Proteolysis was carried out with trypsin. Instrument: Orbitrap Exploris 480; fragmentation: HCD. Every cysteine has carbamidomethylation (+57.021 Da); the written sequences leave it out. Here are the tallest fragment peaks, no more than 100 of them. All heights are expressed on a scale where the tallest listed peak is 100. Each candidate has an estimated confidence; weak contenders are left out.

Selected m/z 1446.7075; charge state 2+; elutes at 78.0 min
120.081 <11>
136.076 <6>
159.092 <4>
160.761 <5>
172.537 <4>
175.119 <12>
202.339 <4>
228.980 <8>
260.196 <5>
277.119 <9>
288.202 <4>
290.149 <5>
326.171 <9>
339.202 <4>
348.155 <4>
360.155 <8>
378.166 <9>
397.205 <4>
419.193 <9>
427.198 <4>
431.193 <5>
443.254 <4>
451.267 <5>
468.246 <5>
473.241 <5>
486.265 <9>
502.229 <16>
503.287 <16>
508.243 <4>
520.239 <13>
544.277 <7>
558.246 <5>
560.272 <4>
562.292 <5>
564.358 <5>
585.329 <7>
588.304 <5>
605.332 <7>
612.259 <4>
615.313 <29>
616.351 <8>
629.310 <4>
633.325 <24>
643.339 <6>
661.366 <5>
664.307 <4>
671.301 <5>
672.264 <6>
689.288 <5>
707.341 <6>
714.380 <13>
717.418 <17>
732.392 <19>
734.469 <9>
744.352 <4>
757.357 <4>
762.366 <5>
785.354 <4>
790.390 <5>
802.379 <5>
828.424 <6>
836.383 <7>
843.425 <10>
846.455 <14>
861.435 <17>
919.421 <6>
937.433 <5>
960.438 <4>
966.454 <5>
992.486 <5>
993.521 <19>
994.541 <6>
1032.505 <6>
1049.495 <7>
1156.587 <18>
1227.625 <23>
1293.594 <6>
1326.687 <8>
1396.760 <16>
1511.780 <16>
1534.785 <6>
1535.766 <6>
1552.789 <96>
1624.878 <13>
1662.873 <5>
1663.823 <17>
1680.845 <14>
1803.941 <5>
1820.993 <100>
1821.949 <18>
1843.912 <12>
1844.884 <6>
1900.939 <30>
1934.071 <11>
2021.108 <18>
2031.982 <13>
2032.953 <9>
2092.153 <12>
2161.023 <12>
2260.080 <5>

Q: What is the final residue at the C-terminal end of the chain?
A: That is lysine (K).

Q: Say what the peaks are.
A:
ion	m/z
y2 +LK	260.196
y4 +NE	503.287
y6 +TI	717.418
y7 +E	846.455
y8 +F	993.521
y9 +Y	1156.587
y10 +A	1227.625
y11 +V	1326.687
y13 +PE	1552.789
y14 +Q	1680.845
y15 +Y	1843.912
y16 +G	1900.939
y17 +M	2031.982
y18 +E	2161.023
y19 +V	2260.080
b3 +AAF	290.149
b4 +E	419.193
b5 +T	520.239
b6 +L	633.325
b7 +V	732.392
b8 +E	861.435
b10 +MG	1049.495
y13-H2O	1534.785
y13-NH3	1535.766
y14-NH3	1663.823
b5-H2O	502.229
b6-H2O	615.313
b7-H2O	714.380
b8-H2O	843.425
a6	605.332
internal FE	277.119
internal PEV	326.171
internal AFE	348.155
internal FET-H2O	360.155
internal FET	378.166
internal PEVA	397.205
internal LVEM	473.241
internal PEVAY	560.272
internal PEVAYF	707.341
imm(F)	120.081
imm(Y)	136.076

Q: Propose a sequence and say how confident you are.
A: AAFETLVEMGYQPEVAYFETINELK
Assignment confidence: 99%
Other contenders: -

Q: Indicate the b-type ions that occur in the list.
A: b3, b4, b5, b6, b7, b8 and b10.

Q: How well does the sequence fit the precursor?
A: From the calculated m/z, 1446.7042, an error of +2.3 ppm follows.

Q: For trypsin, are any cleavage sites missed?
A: Zero missed sites.